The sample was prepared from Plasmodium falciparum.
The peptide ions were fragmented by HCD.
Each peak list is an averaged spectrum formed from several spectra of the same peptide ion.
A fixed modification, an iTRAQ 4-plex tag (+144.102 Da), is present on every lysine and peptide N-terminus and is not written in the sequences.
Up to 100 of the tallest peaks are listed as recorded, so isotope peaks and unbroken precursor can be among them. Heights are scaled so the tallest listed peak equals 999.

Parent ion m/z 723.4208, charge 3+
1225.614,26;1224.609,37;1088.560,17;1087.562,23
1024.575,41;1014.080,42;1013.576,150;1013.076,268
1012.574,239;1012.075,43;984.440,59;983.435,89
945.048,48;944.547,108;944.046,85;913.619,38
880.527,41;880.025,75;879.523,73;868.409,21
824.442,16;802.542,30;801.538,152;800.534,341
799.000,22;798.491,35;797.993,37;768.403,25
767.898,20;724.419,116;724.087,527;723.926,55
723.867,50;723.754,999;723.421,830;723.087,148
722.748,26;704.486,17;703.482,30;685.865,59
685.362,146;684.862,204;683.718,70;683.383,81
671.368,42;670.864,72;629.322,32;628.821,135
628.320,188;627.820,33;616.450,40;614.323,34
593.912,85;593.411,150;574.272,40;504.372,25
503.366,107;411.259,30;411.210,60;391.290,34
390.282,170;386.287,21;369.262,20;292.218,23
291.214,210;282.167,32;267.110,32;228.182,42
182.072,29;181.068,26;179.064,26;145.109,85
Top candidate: HEYFFDKLPSIIVK, 0.99
Elemental formula: C97[13C]9H162N21[15N]3O24
Calculated monoisotopic mass: 2167.2407 Da
Explained intensity: 77%
Bond coverage: 12 of 13
Order not fixed by the main ion series: none
Peak identities:
291.21 y1
390.28 y2
503.37 y3
616.45 y4
703.48 y5
800.53 y6
913.62 y7
593.41 y8++
797.99 y11++
879.52 y12++
944.05 y13++
282.17 b1
411.21 b2
574.27 b3
868.41 b5
983.44 b6
628.32 b7++
684.86 b8++
767.90 b10-H2O++
824.44 b11-H2O++
723.42 prec+++
386.29 internal-KL
411.26 internal-LPSI
145.11 intact tag
292.22 y1 13C
391.29 y2 13C
504.37 y3 13C
593.91 y8++ 13C
628.82 b7++ 13C
629.32 b7++ 13C2
685.36 b8++ 13C
685.87 b8++ 13C2
704.49 y5 13C
723.75 prec+++ 13C
724.09 prec+++ 13C2
724.42 prec+++ 13C3
768.40 b10-H2O++ 13C
798.49 y11++ 13C
799.00 y11++ 13C2
801.54 y6 13C
802.54 y6 13C2
880.03 y12++ 13C
880.53 y12++ 13C2
944.55 y13++ 13C
945.05 y13++ 13C2
984.44 b6 13C